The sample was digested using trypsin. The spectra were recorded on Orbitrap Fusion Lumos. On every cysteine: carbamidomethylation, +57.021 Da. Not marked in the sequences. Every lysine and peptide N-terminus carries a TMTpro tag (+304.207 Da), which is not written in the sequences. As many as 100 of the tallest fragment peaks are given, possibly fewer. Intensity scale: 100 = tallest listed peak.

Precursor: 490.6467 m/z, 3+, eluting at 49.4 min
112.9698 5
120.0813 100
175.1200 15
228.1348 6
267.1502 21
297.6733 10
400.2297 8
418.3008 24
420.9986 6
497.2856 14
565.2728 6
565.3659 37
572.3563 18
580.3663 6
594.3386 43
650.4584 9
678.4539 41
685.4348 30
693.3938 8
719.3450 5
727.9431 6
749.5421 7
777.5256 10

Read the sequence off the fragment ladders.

Precursor at m/z 490.6467 and 3+, hence neutral mass 1468.918 Da.

y ions read from the C-terminal end; the starting point is water plus a proton (19.018):
y1 175.1200: +156.1022 = R
y3 400.2297: +225.1097 = a gap (could be P + Q, in either order)
y4 497.2856: +97.0559 = P
y5 594.3386: +97.0530 = P
The whole peptide (MH+) lies 875.59 above the last y ion, matching a gap (residues unknown)

Take a proton (1.007) as the start and read the b series from the N-terminus:
b1 418.3008: +417.2935 = L/I with the terminal +304.21
b2 565.3659: +147.0651 = F
b3 678.4539: +113.0880 = L/I
b4 777.5256: +99.0717 = V

From b 777.5256, y 594.3386 and the neutral mass: 99.07 = V

So far the sequence reads LFLVVPP[225.1097]R, with masses in place of the unread parts. L stands for leucine or isoleucine, which have the same mass.

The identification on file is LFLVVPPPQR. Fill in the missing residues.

225.1097 Da is PQ, whose residues add up to 225.111.
Whole peptide: calculated 1468.909 Da, measured 1468.918.

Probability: 0.99
Peak labels: 120.08 Imm-F, 175.12 y1, 297.67 y5^2, 400.23 y3, 418.30 b1, 497.29 y4, 565.37 b2, 594.34 y5, 650.46 a3, 678.45 b3, 777.53 b4